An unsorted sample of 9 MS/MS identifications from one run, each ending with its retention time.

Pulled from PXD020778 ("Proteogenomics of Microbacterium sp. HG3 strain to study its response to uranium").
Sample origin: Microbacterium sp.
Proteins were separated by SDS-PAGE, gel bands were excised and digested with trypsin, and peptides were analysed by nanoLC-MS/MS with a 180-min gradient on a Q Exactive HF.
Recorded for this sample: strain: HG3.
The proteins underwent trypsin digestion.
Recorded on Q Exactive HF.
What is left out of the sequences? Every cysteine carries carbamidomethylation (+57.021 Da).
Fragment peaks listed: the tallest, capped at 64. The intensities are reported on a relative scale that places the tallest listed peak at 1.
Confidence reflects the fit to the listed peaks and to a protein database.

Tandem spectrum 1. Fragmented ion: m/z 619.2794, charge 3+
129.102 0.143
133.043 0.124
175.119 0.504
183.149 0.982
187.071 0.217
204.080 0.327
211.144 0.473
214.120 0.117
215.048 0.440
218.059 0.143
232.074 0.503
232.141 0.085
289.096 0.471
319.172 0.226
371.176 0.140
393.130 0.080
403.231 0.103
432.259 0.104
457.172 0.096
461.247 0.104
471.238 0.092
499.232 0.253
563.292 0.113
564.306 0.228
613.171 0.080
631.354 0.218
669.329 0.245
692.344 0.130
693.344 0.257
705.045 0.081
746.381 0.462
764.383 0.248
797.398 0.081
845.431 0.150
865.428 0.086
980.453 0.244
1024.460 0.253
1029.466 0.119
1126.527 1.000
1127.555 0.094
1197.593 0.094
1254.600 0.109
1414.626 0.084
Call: ACPLCGAPMTQHEIDR
Estimated confidence: firm, 99%
Annotation:
129.102 0.143 <?>
133.043 0.124 <imm. C(cam)>
175.119 0.504 <y(1)>
183.149 0.982 <?>
187.071 0.217 <?>
204.080 0.327 <a(2)>
211.144 0.473 <?>
214.120 0.117 <?>
215.048 0.440 <?>
218.059 0.143 <?>
232.074 0.503 <b(2)>
232.141 0.085 <?>
289.096 0.471 <int. CGA>
319.172 0.226 <?>
371.176 0.140 <int. CPL>
393.130 0.080 <?>
403.231 0.103 <y(3)>
432.259 0.104 <?>
457.172 0.096 <?>
461.247 0.104 <?>
471.238 0.092 <?>
499.232 0.253 <int. PLCGA>
563.292 0.113 <?>
564.306 0.228 <?>
613.171 0.080 <?>
631.354 0.218 <?>
669.329 0.245 <y(5)>
692.344 0.130 <?>
693.344 0.257 <?>
705.045 0.081 <?>
746.381 0.462 <?>
764.383 0.248 <?>
797.398 0.081 <y(6)>
845.431 0.150 <?>
865.428 0.086 <?>
980.453 0.244 <?>
1024.460 0.253 <?>
1029.466 0.119 <y(8)>
1126.527 1.000 <y(9)>
1127.555 0.094 <?>
1197.593 0.094 <?>
1254.600 0.109 <y(11)>
1414.626 0.084 <y(12)>
Elution time: 33.8 minutes

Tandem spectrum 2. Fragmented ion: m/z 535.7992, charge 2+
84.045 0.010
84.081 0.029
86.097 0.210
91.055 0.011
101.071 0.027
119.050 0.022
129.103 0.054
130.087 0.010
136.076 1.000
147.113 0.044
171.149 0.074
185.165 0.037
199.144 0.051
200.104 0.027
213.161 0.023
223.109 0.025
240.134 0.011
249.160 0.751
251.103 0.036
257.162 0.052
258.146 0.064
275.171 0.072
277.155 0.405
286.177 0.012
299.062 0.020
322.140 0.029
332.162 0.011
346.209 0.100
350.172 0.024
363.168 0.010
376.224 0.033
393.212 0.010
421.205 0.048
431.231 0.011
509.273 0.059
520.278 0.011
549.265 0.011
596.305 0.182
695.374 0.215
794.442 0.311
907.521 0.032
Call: YLVVSYAQK
Estimated confidence: firm, 99%
Annotation:
84.045 0.010 <imm. Q-NH3>
84.081 0.029 <imm. K-NH3>
86.097 0.210 <imm. L/I>
91.055 0.011 <?>
101.071 0.027 <imm. Q>
119.050 0.022 <?>
129.103 0.054 <y(1)-H2O>
130.087 0.010 <y(1)-NH3>
136.076 1.000 <imm. Y>
147.113 0.044 <y(1)>
171.149 0.074 <int. VV-CO>
185.165 0.037 <int. LV-CO>
199.144 0.051 <int. VV>
200.104 0.027 <int. AQ>
213.161 0.023 <int. LV>
223.109 0.025 <int. SY-CO>
240.134 0.011 <?>
249.160 0.751 <a(2)>
251.103 0.036 <int. SY>
257.162 0.052 <y(2)-H2O>
258.146 0.064 <y(2)-NH3>
275.171 0.072 <y(2)>
277.155 0.405 <b(2)>
286.177 0.012 <int. VVS>
299.062 0.020 <?>
322.140 0.029 <int. SYA>
332.162 0.011 <int. VSY-H2O>
346.209 0.100 <y(3)>
350.172 0.024 <int. VSY>
363.168 0.010 <int. YAQ>
376.224 0.033 <b(3)>
393.212 0.010 <?>
421.205 0.048 <?>
431.231 0.011 <?>
509.273 0.059 <y(4)>
520.278 0.011 <?>
549.265 0.011 <?>
596.305 0.182 <y(5)>
695.374 0.215 <y(6)>
794.442 0.311 <y(7)>
907.521 0.032 <y(8)>
Elution time: 39.6 minutes

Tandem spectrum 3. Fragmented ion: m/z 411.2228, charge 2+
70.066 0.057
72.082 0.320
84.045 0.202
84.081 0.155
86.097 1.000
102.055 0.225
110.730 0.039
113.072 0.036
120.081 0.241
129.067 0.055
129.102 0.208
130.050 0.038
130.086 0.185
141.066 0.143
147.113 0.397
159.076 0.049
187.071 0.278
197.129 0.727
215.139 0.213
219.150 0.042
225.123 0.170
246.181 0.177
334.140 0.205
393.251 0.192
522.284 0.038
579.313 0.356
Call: ELGEFVK
Estimated confidence: firm, 99%
Annotation:
70.066 0.057 <?>
72.082 0.320 <imm. V>
84.045 0.202 <imm. E-H2O>
84.081 0.155 <imm. K-NH3>
86.097 1.000 <imm. L/I>
102.055 0.225 <a(1)>
110.730 0.039 <?>
113.072 0.036 <?>
120.081 0.241 <imm. F>
129.067 0.055 <?>
129.102 0.208 <y(1)-H2O>
130.050 0.038 <?>
130.086 0.185 <y(1)-NH3>
141.066 0.143 <?>
147.113 0.397 <y(1)>
159.076 0.049 <int. GE-CO>
187.071 0.278 <int. GE>
197.129 0.727 <?>
215.139 0.213 <a(2)>
219.150 0.042 <?>
225.123 0.170 <b(2)-H2O>
246.181 0.177 <y(2)>
334.140 0.205 <int. GEF>
393.251 0.192 <y(3)>
522.284 0.038 <?>
579.313 0.356 <y(5)>
Elution time: 38.0 minutes

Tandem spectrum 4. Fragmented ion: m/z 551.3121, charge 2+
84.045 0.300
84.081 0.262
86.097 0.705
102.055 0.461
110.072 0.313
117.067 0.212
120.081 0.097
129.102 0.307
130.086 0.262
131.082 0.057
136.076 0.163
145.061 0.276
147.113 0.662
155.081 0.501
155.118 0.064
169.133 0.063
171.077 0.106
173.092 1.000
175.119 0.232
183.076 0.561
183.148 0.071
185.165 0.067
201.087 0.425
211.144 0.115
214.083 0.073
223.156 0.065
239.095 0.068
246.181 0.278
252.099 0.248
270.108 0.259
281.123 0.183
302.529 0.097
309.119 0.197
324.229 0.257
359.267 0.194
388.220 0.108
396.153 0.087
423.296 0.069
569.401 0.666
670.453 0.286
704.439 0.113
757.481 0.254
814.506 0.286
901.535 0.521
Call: EASGSTPLLVK
Estimated confidence: firm, 99%
Annotation:
84.045 0.300 <imm. E-H2O>
84.081 0.262 <imm. K-NH3>
86.097 0.705 <imm. L/I>
102.055 0.461 <a(1)>
110.072 0.313 <?>
117.067 0.212 <int. SG-CO>
120.081 0.097 <?>
129.102 0.307 <y(1)-H2O>
130.086 0.262 <y(1)-NH3>
131.082 0.057 <?>
136.076 0.163 <?>
145.061 0.276 <int. SG>
147.113 0.662 <y(1)>
155.081 0.501 <?>
155.118 0.064 <?>
169.133 0.063 <?>
171.077 0.106 <?>
173.092 1.000 <a(2)>
175.119 0.232 <?>
183.076 0.561 <b(2)-H2O>
183.148 0.071 <int. PL-CO>
185.165 0.067 <?>
201.087 0.425 <b(2)>
211.144 0.115 <int. PL>
214.083 0.073 <?>
223.156 0.065 <?>
239.095 0.068 <?>
246.181 0.278 <y(2)>
252.099 0.248 <?>
270.108 0.259 <b(3)-H2O>
281.123 0.183 <?>
302.529 0.097 <?>
309.119 0.197 <?>
324.229 0.257 <int. PLL>
359.267 0.194 <y(3)>
388.220 0.108 <?>
396.153 0.087 <?>
423.296 0.069 <int. PLLV>
569.401 0.666 <y(5)>
670.453 0.286 <y(6)>
704.439 0.113 <?>
757.481 0.254 <y(7)>
814.506 0.286 <y(8)>
901.535 0.521 <y(9)>
Elution time: 33.0 minutes

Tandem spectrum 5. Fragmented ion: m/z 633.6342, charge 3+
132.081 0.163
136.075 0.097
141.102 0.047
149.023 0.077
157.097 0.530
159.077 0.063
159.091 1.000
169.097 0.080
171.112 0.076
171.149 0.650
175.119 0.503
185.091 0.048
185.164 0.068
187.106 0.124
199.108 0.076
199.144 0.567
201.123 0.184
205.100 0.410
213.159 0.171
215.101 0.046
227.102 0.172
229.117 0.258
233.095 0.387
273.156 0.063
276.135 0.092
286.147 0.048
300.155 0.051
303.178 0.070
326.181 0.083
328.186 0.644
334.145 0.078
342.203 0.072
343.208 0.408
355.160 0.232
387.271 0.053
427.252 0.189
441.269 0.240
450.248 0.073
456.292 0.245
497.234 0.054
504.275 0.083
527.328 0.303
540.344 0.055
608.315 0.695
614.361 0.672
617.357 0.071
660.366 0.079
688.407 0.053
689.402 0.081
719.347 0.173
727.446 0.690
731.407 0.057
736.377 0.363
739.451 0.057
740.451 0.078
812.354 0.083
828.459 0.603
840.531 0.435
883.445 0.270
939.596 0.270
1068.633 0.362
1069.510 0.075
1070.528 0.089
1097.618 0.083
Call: TMTPEQAAWFQGTFQR
Estimated confidence: firm, 99%
Annotation:
132.081 0.163 <?>
136.075 0.097 <?>
141.102 0.047 <?>
149.023 0.077 <?>
157.097 0.530 <?>
159.077 0.063 <?>
159.091 1.000 <imm. W>
169.097 0.080 <?>
171.112 0.076 <?>
171.149 0.650 <?>
175.119 0.503 <y(1)>
185.091 0.048 <?>
185.164 0.068 <?>
187.106 0.124 <?>
199.108 0.076 <?>
199.144 0.567 <?>
201.123 0.184 <?>
205.100 0.410 <a(2)>
213.159 0.171 <?>
215.101 0.046 <?>
227.102 0.172 <?>
229.117 0.258 <?>
233.095 0.387 <b(2)>
273.156 0.063 <?>
276.135 0.092 <?>
286.147 0.048 <y(2)-NH3>
300.155 0.051 <?>
303.178 0.070 <y(2)>
326.181 0.083 <?>
328.186 0.644 <?>
334.145 0.078 <b(3)>
342.203 0.072 <?>
343.208 0.408 <?>
355.160 0.232 <int. PEQ>
387.271 0.053 <?>
427.252 0.189 <?>
441.269 0.240 <?>
450.248 0.073 <y(3)>
456.292 0.245 <?>
497.234 0.054 <int. PEQAA>
504.275 0.083 <?>
527.328 0.303 <?>
540.344 0.055 <?>
608.315 0.695 <y(5)>
614.361 0.672 <?>
617.357 0.071 <?>
660.366 0.079 <?>
688.407 0.053 <?>
689.402 0.081 <?>
719.347 0.173 <y(6)-NH3>
727.446 0.690 <?>
731.407 0.057 <?>
736.377 0.363 <y(6)>
739.451 0.057 <?>
740.451 0.078 <?>
812.354 0.083 <b(8)-H2O>
828.459 0.603 <?>
840.531 0.435 <?>
883.445 0.270 <y(7)>
939.596 0.270 <?>
1068.633 0.362 <?>
1069.510 0.075 <y(8)>
1070.528 0.089 <?>
1097.618 0.083 <?>
Elution time: 78.5 minutes

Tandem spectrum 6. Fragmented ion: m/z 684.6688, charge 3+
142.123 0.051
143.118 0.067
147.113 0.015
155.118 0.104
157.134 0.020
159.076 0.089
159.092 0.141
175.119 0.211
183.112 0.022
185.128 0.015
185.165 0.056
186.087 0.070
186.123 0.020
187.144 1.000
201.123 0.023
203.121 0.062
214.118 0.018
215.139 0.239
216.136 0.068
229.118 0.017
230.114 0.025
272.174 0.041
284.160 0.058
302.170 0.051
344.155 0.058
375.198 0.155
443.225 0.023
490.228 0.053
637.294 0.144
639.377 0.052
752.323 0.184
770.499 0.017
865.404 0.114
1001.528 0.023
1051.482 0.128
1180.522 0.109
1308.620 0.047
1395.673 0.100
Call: TLSAANVSKEWIDFDAER
Estimated confidence: good, 90%
Annotation:
142.123 0.051 <?>
143.118 0.067 <?>
147.113 0.015 <?>
155.118 0.104 <?>
157.134 0.020 <?>
159.076 0.089 <int. SA>
159.092 0.141 <imm. W>
175.119 0.211 <y(1)>
183.112 0.022 <int. LS-H2O>
185.128 0.015 <?>
185.165 0.056 <?>
186.087 0.070 <int. AN>
186.123 0.020 <int. NV-CO>
187.144 1.000 <a(2)>
201.123 0.023 <int. LS>
203.121 0.062 <?>
214.118 0.018 <int. NV>
215.139 0.239 <b(2)>
216.136 0.068 <int. SK>
229.118 0.017 <int. ID>
230.114 0.025 <int. SAA>
272.174 0.041 <?>
284.160 0.058 <b(3)-H2O>
302.170 0.051 <b(3)>
344.155 0.058 <int. SAAN>
375.198 0.155 <y(3)>
443.225 0.023 <?>
490.228 0.053 <y(4)>
637.294 0.144 <y(5)>
639.377 0.052 <?>
752.323 0.184 <y(6)>
770.499 0.017 <?>
865.404 0.114 <y(7)>
1001.528 0.023 <b(10)>
1051.482 0.128 <y(8)>
1180.522 0.109 <y(9)>
1308.620 0.047 <y(10)>
1395.673 0.100 <?>
Elution time: 73.8 minutes

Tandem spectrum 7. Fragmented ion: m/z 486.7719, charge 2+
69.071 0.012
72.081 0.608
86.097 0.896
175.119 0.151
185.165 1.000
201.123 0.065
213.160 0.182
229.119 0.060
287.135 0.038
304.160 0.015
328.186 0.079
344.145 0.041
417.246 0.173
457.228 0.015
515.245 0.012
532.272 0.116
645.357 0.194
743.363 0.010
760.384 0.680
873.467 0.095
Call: VIDIDLER
Estimated confidence: firm, 99%
Annotation:
69.071 0.012 <?>
72.081 0.608 <imm. V>
86.097 0.896 <imm. L/I>
175.119 0.151 <y(1)>
185.165 1.000 <a(2)>
201.123 0.065 <int. ID-CO>
213.160 0.182 <b(2)>
229.119 0.060 <int. ID>
287.135 0.038 <y(2)-NH3>
304.160 0.015 <y(2)>
328.186 0.079 <b(3)>
344.145 0.041 <int. DID>
417.246 0.173 <y(3)>
457.228 0.015 <int. IDID>
515.245 0.012 <y(4)-NH3>
532.272 0.116 <y(4)>
645.357 0.194 <y(5)>
743.363 0.010 <y(6)-NH3>
760.384 0.680 <y(6)>
873.467 0.095 <y(7)>
Elution time: 52.3 minutes

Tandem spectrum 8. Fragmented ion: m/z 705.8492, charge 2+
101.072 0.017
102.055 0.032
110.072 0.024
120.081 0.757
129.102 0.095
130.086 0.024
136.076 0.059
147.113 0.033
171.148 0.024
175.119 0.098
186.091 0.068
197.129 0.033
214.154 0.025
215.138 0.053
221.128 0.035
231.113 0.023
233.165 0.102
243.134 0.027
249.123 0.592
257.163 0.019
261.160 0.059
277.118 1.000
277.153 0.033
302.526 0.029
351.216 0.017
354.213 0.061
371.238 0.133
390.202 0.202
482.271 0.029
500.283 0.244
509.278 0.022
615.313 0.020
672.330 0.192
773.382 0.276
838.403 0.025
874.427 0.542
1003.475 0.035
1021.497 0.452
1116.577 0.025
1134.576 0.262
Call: FELFTTGDEPVR
Estimated confidence: firm, 99%
Annotation:
101.072 0.017 <?>
102.055 0.032 <imm. E>
110.072 0.024 <?>
120.081 0.757 <imm. F>
129.102 0.095 <?>
130.086 0.024 <?>
136.076 0.059 <?>
147.113 0.033 <?>
171.148 0.024 <?>
175.119 0.098 <y(1)>
186.091 0.068 <?>
197.129 0.033 <int. PV>
214.154 0.025 <?>
215.138 0.053 <int. EL-CO>
221.128 0.035 <?>
231.113 0.023 <?>
233.165 0.102 <int. LF-CO>
243.134 0.027 <int. EL>
249.123 0.592 <a(2)>
257.163 0.019 <y(2)-NH3>
261.160 0.059 <int. LF>
277.118 1.000 <b(2)>
277.153 0.033 <?>
302.526 0.029 <?>
351.216 0.017 <?>
354.213 0.061 <y(3)-NH3>
371.238 0.133 <y(3)>
390.202 0.202 <b(3)>
482.271 0.029 <y(4)-H2O>
500.283 0.244 <y(4)>
509.278 0.022 <?>
615.313 0.020 <y(5)>
672.330 0.192 <y(6)>
773.382 0.276 <y(7)>
838.403 0.025 <?>
874.427 0.542 <y(8)>
1003.475 0.035 <y(9)-H2O>
1021.497 0.452 <y(9)>
1116.577 0.025 <y(10)-H2O>
1134.576 0.262 <y(10)>
Elution time: 72.0 minutes

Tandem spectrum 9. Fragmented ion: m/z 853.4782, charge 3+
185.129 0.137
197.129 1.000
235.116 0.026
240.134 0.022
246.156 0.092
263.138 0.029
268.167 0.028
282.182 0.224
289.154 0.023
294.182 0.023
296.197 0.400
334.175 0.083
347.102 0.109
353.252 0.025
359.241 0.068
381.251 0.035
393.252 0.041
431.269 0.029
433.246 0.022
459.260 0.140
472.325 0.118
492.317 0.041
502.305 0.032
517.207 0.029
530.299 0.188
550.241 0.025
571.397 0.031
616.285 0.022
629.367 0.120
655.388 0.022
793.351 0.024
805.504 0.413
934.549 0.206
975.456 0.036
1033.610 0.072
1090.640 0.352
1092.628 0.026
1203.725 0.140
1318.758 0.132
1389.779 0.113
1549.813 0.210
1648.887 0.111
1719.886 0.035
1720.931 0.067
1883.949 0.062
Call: AIPVPVVYAVCADLGVEPHVLLAR
Estimated confidence: firm, 99%
Annotation:
185.129 0.137 <b(2)>
197.129 1.000 <int. PV>
235.116 0.026 <?>
240.134 0.022 <?>
246.156 0.092 <y(2)>
263.138 0.029 <int. VY>
268.167 0.028 <?>
282.182 0.224 <b(3)>
289.154 0.023 <?>
294.182 0.023 <int. PVP>
296.197 0.400 <int. VPV>
334.175 0.083 <int. VYA>
347.102 0.109 <int. CAD>
353.252 0.025 <?>
359.241 0.068 <y(3)>
381.251 0.035 <b(4)>
393.252 0.041 <int. PVPV>
431.269 0.029 <?>
433.246 0.022 <int. VVYA>
459.260 0.140 <y(8)-NH3^2>
472.325 0.118 <y(4)>
492.317 0.041 <int. PVPVV>
502.305 0.032 <?>
517.207 0.029 <?>
530.299 0.188 <int. PVVYA>
550.241 0.025 <?>
571.397 0.031 <y(5)>
616.285 0.022 <?>
629.367 0.120 <int. PVVYAV>
655.388 0.022 <?>
793.351 0.024 <?>
805.504 0.413 <y(7)>
934.549 0.206 <y(8)>
975.456 0.036 <?>
1033.610 0.072 <y(9)>
1090.640 0.352 <y(10)>
1092.628 0.026 <?>
1203.725 0.140 <y(11)>
1318.758 0.132 <y(12)>
1389.779 0.113 <y(13)>
1549.813 0.210 <y(14)>
1648.887 0.111 <y(15)>
1719.886 0.035 <?>
1720.931 0.067 <?>
1883.949 0.062 <?>
Elution time: 106.4 minutes